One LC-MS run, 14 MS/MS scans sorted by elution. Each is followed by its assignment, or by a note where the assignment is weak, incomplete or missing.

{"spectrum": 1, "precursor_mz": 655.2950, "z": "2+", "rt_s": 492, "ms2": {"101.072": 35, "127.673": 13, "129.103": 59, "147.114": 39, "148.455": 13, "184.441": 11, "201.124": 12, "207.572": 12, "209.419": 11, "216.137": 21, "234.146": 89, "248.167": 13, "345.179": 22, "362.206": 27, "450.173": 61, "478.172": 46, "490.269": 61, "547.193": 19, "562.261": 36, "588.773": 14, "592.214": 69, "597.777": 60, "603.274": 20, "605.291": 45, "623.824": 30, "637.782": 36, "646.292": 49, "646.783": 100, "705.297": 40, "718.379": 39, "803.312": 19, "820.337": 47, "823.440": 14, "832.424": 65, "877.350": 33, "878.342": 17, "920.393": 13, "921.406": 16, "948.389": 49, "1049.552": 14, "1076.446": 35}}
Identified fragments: 646.78 -> p-NH3²⁺, 234.15 -> y2, 129.10 -> y1-H2O, 646.29 -> p-H2O²⁺, 147.11 -> y1, 101.07 -> Q immonium, 1076.45 -> b8, 362.21 -> y3, 345.18 -> y3-NH3, 216.14 -> y2-H2O
Peptide: MDM(+15.99)LYFMQSK (prob. 0.45); alternatively M(+15.99)DMLYFMQSK (prob. 0.25); alternatively MDMLYFM(+15.99)QSK (prob. 0.15); alternatively other (prob. 0.15)
The doubt is over which residue is modified.

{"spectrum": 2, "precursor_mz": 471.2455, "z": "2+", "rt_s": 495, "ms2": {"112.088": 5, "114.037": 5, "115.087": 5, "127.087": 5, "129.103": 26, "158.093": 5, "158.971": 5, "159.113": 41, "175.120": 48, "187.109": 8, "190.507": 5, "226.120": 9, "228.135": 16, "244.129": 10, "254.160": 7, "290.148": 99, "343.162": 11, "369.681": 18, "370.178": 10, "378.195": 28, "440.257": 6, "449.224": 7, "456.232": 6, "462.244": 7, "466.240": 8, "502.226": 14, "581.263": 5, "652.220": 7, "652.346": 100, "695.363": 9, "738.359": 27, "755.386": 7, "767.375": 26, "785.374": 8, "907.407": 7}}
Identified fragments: 652.35 -> b6, 290.15 -> y2, 175.12 -> y1, 159.11 -> a2, 378.20 -> y6²⁺, 738.36 -> y6-NH3, 767.38 -> b7, 369.68 -> y6-NH3²⁺, 502.23 -> y4, 466.24 -> int PRPD, 187.11 -> b2, 462.24 -> p-H2O²⁺, 254.16 -> int PR, 755.39 -> y6, 112.09 -> R-NH3 immonium, 158.09 -> y1-NH3
Peptide: SVPRPDDR (prob. 0.98)
Calculated mass: 940.4726 Da
Intensity explained: 73%
Order not fixed by the main ion series: S1-V2, P3-R4, P5-D6

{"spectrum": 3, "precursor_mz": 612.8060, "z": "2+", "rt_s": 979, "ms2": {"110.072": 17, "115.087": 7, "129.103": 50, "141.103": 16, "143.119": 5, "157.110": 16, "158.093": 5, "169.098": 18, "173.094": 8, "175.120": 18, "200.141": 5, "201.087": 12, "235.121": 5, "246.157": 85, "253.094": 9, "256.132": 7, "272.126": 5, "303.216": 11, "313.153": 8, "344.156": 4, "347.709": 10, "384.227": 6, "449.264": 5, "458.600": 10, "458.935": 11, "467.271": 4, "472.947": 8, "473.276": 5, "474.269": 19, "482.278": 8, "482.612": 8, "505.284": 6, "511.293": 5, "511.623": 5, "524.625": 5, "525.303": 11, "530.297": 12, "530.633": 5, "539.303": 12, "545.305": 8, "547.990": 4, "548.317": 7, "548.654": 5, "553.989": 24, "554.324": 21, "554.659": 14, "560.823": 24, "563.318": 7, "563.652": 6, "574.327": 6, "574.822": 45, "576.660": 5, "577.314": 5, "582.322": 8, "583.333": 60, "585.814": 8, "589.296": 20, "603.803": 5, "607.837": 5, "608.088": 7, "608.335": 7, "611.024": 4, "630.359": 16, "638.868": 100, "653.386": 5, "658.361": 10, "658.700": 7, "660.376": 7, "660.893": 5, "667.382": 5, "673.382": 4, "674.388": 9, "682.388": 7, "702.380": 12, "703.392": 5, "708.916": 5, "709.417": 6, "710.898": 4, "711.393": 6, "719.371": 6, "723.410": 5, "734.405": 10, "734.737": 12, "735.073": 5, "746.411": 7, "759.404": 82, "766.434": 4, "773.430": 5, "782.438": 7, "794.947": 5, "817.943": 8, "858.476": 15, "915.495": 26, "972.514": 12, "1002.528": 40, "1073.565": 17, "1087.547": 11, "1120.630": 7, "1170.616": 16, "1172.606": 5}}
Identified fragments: 474.27 -> y4, 175.12 -> y1, 110.07 -> H immonium, 157.11 -> y1-H2O, 972.51 -> y9, 1087.55 -> y10, 253.09 -> b2, 545.31 -> y5, 158.09 -> y1-NH3, 773.43 -> y7, 603.80 -> p-H2O²⁺
Peptide: HDAQIDAALDR (prob. 0.90)
Calculated mass: 1223.5895 Da
Intensity explained: 10%
Order not fixed by the main ion series: A3-Q4, I5-D6, A8-D10
Probable co-eluting peptide: RPAAAARPSGAAAKPASGVGIDLDAR, 4+, precursor 612.34. Ions: 246.16 -> y2, 467.27 -> b5, 589.30 -> y5, 702.38 -> y6, 759.40 -> y7, 858.48 -> y8, 915.50 -> y9, 1002.53 -> y10, 1073.57 -> y11, 1170.62 -> y12

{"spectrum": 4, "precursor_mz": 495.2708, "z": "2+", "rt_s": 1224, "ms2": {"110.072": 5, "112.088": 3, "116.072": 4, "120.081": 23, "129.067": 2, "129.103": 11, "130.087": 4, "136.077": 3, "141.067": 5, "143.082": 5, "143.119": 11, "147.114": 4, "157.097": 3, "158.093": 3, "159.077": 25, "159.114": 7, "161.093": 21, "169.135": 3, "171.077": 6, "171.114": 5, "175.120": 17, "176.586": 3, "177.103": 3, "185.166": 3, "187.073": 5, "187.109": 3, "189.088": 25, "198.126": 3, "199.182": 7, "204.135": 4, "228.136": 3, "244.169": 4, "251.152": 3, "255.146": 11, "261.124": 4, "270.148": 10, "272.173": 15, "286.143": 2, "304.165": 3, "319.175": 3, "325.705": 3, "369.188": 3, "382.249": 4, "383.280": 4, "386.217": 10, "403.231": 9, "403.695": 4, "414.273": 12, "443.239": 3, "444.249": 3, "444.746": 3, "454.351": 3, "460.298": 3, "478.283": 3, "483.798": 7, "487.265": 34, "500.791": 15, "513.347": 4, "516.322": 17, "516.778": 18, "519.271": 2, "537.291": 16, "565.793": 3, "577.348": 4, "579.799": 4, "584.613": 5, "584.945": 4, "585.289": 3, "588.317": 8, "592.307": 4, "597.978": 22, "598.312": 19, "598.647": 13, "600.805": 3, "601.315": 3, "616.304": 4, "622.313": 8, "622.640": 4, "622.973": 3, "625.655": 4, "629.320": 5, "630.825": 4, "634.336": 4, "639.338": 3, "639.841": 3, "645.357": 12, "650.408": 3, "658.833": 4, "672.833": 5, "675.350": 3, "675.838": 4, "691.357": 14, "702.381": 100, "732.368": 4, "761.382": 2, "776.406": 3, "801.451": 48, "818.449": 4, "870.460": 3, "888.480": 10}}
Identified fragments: 702.38 -> y6, 801.45 -> y7, 189.09 -> b2, 161.09 -> a2, 175.12 -> y1, 516.32 -> y4, 645.36 -> y5, 270.15 -> b3-H2O, 888.48 -> y8, 403.23 -> y3, 171.08 -> b2-H2O, 112.09 -> R-NH3 immonium, 304.17 -> y2, 158.09 -> y1-NH3, 444.75 -> y8²⁺, 870.46 -> y8-H2O, 286.14 -> int VGE
Peptide: TSVGELVER (prob. 0.99)
Calculated mass: 988.5189 Da
Intensity explained: 36%
Order not fixed by the main ion series: none
Probable co-eluting peptide: AGVLHVPLGK, 2+, precursor 495.81. Ions: 129.07 -> b2, 147.11 -> y1, 204.14 -> y2, 228.14 -> b3, 414.27 -> y4, 478.28 -> b5, 577.35 -> b6

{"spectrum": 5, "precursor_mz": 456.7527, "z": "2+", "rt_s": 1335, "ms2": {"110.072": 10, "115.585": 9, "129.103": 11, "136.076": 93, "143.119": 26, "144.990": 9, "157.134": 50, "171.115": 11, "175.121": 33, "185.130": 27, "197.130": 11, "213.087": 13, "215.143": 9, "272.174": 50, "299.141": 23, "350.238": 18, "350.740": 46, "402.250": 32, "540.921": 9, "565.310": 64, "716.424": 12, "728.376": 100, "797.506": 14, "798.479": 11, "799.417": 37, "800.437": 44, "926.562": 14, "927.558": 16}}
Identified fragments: 728.38 -> y5, 136.08 -> Y immonium, 565.31 -> y4, 157.13 -> a2, 799.42 -> y6, 175.12 -> y1, 402.25 -> y3, 185.13 -> b2
Peptide: LAYYLNR (prob. 0.99)
Calculated mass: 911.4865 Da
Intensity explained: 54%
Order not fixed by the main ion series: L5-N6

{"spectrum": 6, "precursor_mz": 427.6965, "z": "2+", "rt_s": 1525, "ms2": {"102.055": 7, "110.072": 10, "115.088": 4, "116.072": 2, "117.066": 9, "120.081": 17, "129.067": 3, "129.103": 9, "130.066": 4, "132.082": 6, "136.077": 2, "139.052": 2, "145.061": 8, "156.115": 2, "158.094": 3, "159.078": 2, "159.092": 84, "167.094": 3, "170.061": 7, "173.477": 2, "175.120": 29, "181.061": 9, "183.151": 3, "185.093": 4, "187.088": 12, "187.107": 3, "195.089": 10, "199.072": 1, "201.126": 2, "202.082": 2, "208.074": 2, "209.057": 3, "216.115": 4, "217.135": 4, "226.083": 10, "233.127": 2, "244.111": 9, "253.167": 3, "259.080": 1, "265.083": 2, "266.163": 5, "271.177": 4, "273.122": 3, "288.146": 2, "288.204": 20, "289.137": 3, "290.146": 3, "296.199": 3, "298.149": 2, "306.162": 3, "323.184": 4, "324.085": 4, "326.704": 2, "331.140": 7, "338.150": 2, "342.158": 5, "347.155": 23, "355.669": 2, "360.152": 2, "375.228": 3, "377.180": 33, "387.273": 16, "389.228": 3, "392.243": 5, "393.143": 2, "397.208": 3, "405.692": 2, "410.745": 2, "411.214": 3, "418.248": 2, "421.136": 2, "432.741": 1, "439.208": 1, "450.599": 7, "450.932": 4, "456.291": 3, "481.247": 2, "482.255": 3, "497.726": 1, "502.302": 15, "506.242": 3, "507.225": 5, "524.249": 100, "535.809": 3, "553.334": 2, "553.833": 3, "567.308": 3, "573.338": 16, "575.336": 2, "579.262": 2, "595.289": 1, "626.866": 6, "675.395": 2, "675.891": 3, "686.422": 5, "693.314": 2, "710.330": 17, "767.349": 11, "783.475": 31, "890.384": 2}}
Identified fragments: 524.25 -> y4, 159.09 -> W immonium, 377.18 -> y3, 175.12 -> y1, 347.16 -> y5-NH3²⁺, 710.33 -> y5, 120.08 -> F immonium, 767.35 -> y6, 244.11 -> int GW, 117.07 -> a2, 145.06 -> b2, 331.14 -> b3, 507.23 -> y4-NH3, 216.12 -> int GW-CO, 273.12 -> y2-NH3, 158.09 -> y1-NH3, 290.15 -> y2, 506.24 -> y4-H2O, 355.67 -> y5²⁺, 360.15 -> y3-NH3
Peptide: SGWFSDR (prob. 0.99)
Calculated mass: 853.3719 Da
Intensity explained: 51%
Order not fixed by the main ion series: none
Probable co-eluting peptide: ENDPFGHKPLADVIR, 4+, precursor 427.73. Ions: 288.20 -> y2, 387.27 -> y3, 502.30 -> y4, 573.34 -> y5, 686.42 -> y6, 783.48 -> y7

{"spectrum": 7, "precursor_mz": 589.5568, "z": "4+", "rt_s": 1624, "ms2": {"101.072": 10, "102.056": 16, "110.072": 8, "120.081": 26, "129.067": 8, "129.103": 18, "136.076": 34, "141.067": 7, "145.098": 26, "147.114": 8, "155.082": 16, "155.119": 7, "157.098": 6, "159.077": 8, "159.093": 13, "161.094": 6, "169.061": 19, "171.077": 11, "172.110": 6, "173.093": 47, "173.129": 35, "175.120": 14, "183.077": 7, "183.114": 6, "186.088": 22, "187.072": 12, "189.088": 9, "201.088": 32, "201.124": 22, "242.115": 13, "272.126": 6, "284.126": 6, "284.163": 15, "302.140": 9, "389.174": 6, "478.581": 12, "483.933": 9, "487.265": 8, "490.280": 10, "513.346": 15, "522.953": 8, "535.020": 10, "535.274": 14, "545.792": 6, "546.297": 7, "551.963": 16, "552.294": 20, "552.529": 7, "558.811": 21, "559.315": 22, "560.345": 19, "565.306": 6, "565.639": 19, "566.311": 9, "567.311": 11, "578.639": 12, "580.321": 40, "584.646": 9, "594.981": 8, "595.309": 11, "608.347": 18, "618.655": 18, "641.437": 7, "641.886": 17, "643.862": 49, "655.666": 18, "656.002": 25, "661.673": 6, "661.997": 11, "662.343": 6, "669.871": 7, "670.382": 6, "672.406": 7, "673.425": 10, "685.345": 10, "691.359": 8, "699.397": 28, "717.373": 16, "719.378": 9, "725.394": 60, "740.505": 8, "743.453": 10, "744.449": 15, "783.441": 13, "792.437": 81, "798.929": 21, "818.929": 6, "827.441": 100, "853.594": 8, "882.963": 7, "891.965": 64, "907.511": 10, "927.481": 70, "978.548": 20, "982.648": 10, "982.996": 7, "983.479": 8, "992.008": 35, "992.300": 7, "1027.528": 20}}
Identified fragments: 827.44 -> y13²⁺, 927.48 -> y15²⁺, 891.97 -> y14²⁺, 725.39 -> y11²⁺, 643.86 -> y10²⁺, 173.09 -> int TA, 173.13 -> a2, 992.01 -> y16²⁺, 136.08 -> Y immonium, 201.09 -> int AE, 145.10 -> int TA-CO, 120.08 -> F immonium, 559.32 -> y8²⁺+i, 201.12 -> b2, 798.93 -> y12²⁺, 558.81 -> y8²⁺, 552.29 -> y13³⁺+i, 1027.53 -> y17²⁺, 169.06 -> int EG-H2O, 618.66 -> y15³⁺, 608.35 -> y9²⁺, 102.06 -> E immonium, 551.96 -> y13³⁺, 155.08 -> int TA-H2O, 284.16 -> b3-H2O, 175.12 -> y1, 187.07 -> int EG, 171.08 -> int ST-H2O, 490.28 -> y7²⁺, 685.35 -> y17³⁺, 566.31 -> y4, 483.93 -> y11³⁺, 189.09 -> int ST, 159.08 -> int EG-CO, 983.48 -> y16-NH3²⁺, 594.98 -> y14³⁺, 110.07 -> H immonium, 183.08 -> int AE-H2O, 882.96 -> y14-H2O²⁺, 983.00 -> y16-H2O²⁺, 818.93 -> y13-NH3²⁺, 272.13 -> int AEA, 661.67 -> y16³⁺, 161.09 -> int ST-CO, 183.11 -> b2-H2O
Peptide: LSTAEAEGFYAVHKERPFFR (prob. 0.99)
Calculated mass: 2354.1808 Da
Intensity explained: 58%
Order not fixed by the main ion series: L1-S2, K14-R16, P17-F19
Probable co-eluting peptide: GQWDYHEIVKPGVLK, 3+, precursor 590.32. Ions: 147.11 -> y1, 186.09 -> b2, 513.35 -> y5, 641.44 -> y6, 740.51 -> y7, 853.59 -> y8

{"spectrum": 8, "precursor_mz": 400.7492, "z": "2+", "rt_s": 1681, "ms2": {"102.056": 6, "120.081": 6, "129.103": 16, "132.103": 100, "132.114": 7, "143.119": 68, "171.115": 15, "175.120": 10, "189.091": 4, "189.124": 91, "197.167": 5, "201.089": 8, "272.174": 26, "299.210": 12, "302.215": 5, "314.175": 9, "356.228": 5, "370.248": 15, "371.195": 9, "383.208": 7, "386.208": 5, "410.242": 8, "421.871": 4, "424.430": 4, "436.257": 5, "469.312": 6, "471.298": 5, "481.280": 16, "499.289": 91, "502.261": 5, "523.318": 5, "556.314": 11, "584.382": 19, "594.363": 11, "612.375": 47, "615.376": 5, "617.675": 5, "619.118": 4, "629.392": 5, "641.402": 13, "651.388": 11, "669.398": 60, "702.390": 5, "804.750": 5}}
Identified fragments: 132.10 -> y1, 499.29 -> b5, 189.12 -> y2, 669.40 -> b7, 612.38 -> b6, 584.38 -> a6, 481.28 -> b5-H2O, 171.12 -> y2-H2O, 370.25 -> b4, 641.40 -> a7, 299.21 -> b3, 594.36 -> b6-H2O, 651.39 -> b7-H2O, 314.18 -> int IAE, 371.20 -> int GIAE, 201.09 -> int AE, 102.06 -> E immonium, 471.30 -> a5, 615.38 -> y6
Peptide: KGIAELGL (prob. 0.99)
Calculated mass: 799.4804 Da
Intensity explained: 70%
Order not fixed by the main ion series: K1-G2

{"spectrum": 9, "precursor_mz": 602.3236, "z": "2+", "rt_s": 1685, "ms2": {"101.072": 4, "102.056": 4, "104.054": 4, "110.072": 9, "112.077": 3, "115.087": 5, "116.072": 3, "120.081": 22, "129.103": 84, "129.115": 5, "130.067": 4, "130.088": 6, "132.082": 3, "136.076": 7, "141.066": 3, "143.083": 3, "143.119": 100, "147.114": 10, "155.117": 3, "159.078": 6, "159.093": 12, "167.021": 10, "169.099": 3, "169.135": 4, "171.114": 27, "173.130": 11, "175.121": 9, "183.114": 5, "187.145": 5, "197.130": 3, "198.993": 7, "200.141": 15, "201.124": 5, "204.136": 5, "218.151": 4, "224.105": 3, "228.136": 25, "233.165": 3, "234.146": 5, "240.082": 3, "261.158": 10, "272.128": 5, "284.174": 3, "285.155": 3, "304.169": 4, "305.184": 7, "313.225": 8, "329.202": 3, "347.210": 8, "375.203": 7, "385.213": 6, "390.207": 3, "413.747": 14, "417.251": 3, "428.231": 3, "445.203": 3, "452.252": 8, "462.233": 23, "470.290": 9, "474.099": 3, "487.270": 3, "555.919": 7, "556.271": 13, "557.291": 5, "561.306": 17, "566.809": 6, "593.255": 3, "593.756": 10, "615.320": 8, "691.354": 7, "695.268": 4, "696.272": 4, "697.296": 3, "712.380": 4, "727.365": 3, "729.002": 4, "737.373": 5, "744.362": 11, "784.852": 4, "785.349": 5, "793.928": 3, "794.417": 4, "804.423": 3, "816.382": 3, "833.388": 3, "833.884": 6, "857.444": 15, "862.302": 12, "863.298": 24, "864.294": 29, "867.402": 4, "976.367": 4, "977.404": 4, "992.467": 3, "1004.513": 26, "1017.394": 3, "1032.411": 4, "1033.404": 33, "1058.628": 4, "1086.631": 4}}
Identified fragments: 129.10 -> y1-H2O, 1004.51 -> y8, 120.08 -> F immonium, 857.44 -> y7, 200.14 -> b2, 744.36 -> y6, 147.11 -> y1, 452.25 -> y4, 347.21 -> b3, 615.32 -> y5, 136.08 -> Y immonium, 305.18 -> y3, 566.81 -> y9²⁺, 130.09 -> y1-NH3, 183.11 -> b2-NH3, 234.15 -> y2, 102.06 -> E immonium, 329.20 -> b3-H2O
Peptide: AKFLEYFASK (prob. 0.90)
Calculated mass: 1202.6336 Da
Intensity explained: 28%
Order not fixed by the main ion series: none

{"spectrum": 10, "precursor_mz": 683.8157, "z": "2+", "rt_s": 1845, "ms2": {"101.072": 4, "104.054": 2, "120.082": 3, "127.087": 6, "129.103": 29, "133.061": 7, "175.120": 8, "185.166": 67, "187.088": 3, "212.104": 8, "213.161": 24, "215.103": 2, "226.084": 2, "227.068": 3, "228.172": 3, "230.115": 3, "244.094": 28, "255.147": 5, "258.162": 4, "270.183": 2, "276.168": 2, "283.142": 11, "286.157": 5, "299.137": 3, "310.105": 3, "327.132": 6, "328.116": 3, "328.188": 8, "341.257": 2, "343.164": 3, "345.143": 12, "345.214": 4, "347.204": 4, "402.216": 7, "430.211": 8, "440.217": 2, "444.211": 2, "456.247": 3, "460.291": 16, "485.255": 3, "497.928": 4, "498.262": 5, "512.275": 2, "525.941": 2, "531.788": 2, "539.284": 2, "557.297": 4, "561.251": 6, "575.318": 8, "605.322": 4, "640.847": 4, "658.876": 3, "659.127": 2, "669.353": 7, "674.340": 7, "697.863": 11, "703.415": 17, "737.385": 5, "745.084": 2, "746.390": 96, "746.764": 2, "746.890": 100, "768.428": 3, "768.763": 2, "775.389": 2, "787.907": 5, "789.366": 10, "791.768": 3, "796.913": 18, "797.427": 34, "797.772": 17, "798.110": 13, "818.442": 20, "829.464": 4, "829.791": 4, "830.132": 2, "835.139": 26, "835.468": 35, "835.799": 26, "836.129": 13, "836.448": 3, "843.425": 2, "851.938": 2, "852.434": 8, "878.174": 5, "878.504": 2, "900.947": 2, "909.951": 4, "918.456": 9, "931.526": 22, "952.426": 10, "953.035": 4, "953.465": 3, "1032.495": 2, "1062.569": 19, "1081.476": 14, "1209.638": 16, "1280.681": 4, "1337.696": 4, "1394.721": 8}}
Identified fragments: 1081.48 -> y9, 789.37 -> y7, 952.43 -> y8, 175.12 -> y1, 674.34 -> y6, 286.16 -> b2, 258.16 -> a2
Peptide: VWEYDANGWAR (prob. 0.90)
Calculated mass: 1365.6102 Da
Intensity explained: 6%
Order not fixed by the main ion series: V1-W2, A6-A10
Probable co-eluting peptide: LVDQTPGGAFMLDKDLATR, 3+, precursor 683.36. Ions: 213.16 -> b2, 276.17 -> y2, 328.19 -> b3, 347.20 -> y3, 456.25 -> b4, 460.29 -> y4, 557.30 -> b5, 575.32 -> y5, 703.42 -> y6, 818.44 -> y7, 931.53 -> y8, 1062.57 -> y9, 1209.64 -> y10, 1280.68 -> y11, 1337.70 -> y12, 1394.72 -> y13

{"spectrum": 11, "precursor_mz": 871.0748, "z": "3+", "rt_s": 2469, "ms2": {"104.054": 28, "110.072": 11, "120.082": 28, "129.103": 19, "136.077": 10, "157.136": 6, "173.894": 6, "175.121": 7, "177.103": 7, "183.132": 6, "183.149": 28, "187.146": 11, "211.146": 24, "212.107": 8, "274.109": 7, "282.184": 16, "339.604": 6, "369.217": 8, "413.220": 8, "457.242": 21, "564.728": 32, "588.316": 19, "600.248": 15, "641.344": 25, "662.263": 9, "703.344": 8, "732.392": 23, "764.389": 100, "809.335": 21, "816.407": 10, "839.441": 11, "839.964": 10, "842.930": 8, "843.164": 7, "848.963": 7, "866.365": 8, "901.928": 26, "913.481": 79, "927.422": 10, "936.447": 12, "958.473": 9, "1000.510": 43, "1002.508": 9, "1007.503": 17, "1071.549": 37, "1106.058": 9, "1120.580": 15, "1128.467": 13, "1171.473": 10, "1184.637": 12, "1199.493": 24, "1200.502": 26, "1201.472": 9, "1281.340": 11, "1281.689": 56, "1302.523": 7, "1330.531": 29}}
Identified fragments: 913.48 -> y9, 1281.69 -> y13, 1000.51 -> y10, 1071.55 -> y11, 564.73 -> b9²⁺, 1330.53 -> b11, 183.15 -> int PL-CO, 120.08 -> F immonium, 104.05 -> M immonium, 1200.50 -> b10+i, 641.34 -> y13²⁺, 211.15 -> int PL, 1199.49 -> b10, 457.24 -> y9²⁺, 809.34 -> b6, 588.32 -> y6, 282.18 -> int PLA, 600.25 -> b10²⁺, 1128.47 -> b9, 1184.64 -> y12, 110.07 -> H immonium, 136.08 -> Y immonium, 662.26 -> b5, 369.22 -> int PLAS, 413.22 -> y4-NH3, 703.34 -> y7, 866.37 -> b7, 175.12 -> y1
Peptide: M(+15.99)YHDVFGFDAMPLASPLDSAPGTR (prob. 0.99)
Calculated mass: 2610.1883 Da
Intensity explained: 62%
Order not fixed by the main ion series: M1-V5, F8-D9, P16-L17, S19-T23

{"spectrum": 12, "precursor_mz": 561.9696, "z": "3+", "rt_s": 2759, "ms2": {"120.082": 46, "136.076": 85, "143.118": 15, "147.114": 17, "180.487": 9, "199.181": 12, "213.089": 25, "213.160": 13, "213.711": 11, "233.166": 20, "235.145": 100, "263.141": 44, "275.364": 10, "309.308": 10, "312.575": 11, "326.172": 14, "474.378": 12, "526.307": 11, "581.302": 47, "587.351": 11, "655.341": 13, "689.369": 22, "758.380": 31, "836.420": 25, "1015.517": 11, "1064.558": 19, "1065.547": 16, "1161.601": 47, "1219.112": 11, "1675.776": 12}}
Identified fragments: 235.15 -> a2, 136.08 -> Y immonium, 581.30 -> y9²⁺, 1161.60 -> y9, 120.08 -> F immonium, 263.14 -> b2, 213.09 -> int PD, 836.42 -> y6, 689.37 -> y5, 1064.56 -> y8, 147.11 -> y1, 326.17 -> int PDI, 213.16 -> int VL, 526.31 -> y4
Peptide: YVLFPDIFYHLEK (prob. 0.99)
Calculated mass: 1682.8708 Da
Intensity explained: 70%
Order not fixed by the main ion series: Y1-V2, L3-F4, D6-I7, H10-E12

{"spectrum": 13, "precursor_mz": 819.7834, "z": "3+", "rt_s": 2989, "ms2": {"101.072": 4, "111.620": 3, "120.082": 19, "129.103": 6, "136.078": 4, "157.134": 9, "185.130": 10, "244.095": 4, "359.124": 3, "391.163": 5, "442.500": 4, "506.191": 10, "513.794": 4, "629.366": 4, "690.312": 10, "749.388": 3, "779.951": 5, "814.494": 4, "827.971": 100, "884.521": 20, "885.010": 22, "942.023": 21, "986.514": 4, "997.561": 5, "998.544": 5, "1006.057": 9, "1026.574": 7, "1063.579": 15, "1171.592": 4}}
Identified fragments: 827.97 -> y15²⁺, 942.02 -> y17²⁺, 884.52 -> y16²⁺, 120.08 -> F immonium, 1063.58 -> y19²⁺, 506.19 -> int FDQD, 185.13 -> b2, 690.31 -> b6, 1006.06 -> y18²⁺, 157.13 -> a2, 1026.57 -> y9, 391.16 -> int FDQ, 244.10 -> int DQ, 629.37 -> int PASFLL, 101.07 -> Q immonium, 513.79 -> y9²⁺, 814.49 -> y7, 359.12 -> int DQD
Peptide: LAFDQDIPASFLLPDVAAELRR (prob. 0.90)
Calculated mass: 2456.3064 Da
Intensity explained: 80%
Order not fixed by the main ion series: L1-A2, P8-L13, P14-D15, V16-R22

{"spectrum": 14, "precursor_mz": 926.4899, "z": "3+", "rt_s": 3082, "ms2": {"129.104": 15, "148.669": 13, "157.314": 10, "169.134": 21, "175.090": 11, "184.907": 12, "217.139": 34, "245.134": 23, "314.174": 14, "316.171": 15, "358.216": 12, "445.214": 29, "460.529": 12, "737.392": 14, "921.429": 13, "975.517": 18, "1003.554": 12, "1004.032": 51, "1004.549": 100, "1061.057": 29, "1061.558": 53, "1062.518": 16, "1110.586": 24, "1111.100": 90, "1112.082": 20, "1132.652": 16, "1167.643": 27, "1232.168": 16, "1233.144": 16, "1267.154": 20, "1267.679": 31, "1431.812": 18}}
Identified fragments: 1004.55 -> y10, 1061.56 -> y20²⁺+i, 217.14 -> a2, 445.21 -> b4, 1061.06 -> y20²⁺, 1110.59 -> y21²⁺, 245.13 -> b2, 1267.15 -> y24²⁺, 1112.08 -> b21-H2O²⁺, 1431.81 -> y14, 1132.65 -> y11, 316.17 -> b3, 314.17 -> int AEI, 737.39 -> y7, 1003.55 -> y19²⁺
Peptide: IMAEIVDGFEQLGELKPAVSIFGSAR (prob. 0.90)
Calculated mass: 2776.4470 Da
Intensity explained: 52%
Order not fixed by the main ion series: I1-M2, G8-L12, G13-L15, P17-V19, S20-R26

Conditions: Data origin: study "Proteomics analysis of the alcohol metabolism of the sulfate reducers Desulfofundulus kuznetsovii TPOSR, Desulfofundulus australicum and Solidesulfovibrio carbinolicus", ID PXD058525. Experimental condition: material: cells; genotype: wild type; treatment: electron donor: methanol; dose: 20 mM; medium: sulfate basal medium with cobalt and vitamin B12; time: mid-exponential phase. Proteolytic enzyme: trypsin. Spectra from Orbitrap Exploris 480, fragmentation method HCD.